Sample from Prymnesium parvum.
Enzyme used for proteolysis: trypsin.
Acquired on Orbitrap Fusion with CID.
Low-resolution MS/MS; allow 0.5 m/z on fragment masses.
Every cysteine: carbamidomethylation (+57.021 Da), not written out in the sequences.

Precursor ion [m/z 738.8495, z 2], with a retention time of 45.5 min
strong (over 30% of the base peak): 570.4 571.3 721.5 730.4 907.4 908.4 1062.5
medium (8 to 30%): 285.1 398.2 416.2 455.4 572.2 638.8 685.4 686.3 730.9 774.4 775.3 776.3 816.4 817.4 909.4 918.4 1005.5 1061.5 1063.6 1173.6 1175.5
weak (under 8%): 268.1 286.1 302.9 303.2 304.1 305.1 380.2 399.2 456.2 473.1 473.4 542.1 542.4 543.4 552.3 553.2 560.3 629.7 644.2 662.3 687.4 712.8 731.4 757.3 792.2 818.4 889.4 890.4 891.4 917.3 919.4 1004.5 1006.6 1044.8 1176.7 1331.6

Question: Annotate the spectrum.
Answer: y3 +GTK 305.1 | y6 +PPA 570.4 | y7 +D 685.4 | y8 +M 816.4 | y11 +GST 1061.5 | b3 +SNT 303.2 | b4 +I 416.2 | b6 +GS 560.3 | b8 +TM 792.2 | b9 +D 907.4 | y6-H2O 552.3 | b3-H2O 285.1 | b4-H2O 398.2 | b7-NH3 644.2 | b8-H2O 774.4 | b8-NH3 775.3 | b9-H2O 889.4 | b9-NH3 890.4 | y5-H2O or b5-H2O 455.4 | b8-NH3 isotope 776.3 | b9-NH3 isotope 891.4

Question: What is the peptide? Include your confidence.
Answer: SNTIGSTMDPPAGTK [0.99]

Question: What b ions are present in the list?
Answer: b3, b4, b6, b8 and b9.

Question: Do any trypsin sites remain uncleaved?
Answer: None.

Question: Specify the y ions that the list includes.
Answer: y3, y6, y7, y8 and y11.

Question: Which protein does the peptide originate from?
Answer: Uncharacterized protein (AB1Y20_004177, A0AB34J760), residues 211 to 225.